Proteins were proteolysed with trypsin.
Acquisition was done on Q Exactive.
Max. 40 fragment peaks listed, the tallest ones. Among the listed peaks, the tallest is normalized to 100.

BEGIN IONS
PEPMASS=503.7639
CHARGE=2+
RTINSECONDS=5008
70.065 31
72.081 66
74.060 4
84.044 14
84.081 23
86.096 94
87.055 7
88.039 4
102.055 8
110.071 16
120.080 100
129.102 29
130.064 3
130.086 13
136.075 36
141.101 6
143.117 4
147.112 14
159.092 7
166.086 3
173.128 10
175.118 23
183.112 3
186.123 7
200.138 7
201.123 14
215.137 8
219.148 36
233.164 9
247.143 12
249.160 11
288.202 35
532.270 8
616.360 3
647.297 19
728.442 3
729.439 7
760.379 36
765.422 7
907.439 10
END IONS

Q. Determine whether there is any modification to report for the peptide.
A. Modifications to report: none.

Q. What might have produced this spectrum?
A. VFLDEDLR
Posterior probability: 99%

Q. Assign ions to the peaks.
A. y1 = 175.118; y2 = 288.202; y4 = 532.270; y5 = 647.297; y6 = 760.379; y7 = 907.439; b2 = 247.143; a2 = 219.148; imm V = 72.081; imm E-H2O = 84.044; imm L/I = 86.096; imm D = 88.039; imm E = 102.055; imm F = 120.080

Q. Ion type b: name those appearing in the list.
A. b2.

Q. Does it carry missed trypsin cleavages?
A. No, none.

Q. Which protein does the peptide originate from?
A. Amine oxidase domain-containing protein (MEDL_37593, A0A8S3T1H9), residues 178 to 185 (other genes whose proteins hold it: 1).

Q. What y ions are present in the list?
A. y1, y2, y4, y5, y6 and y7.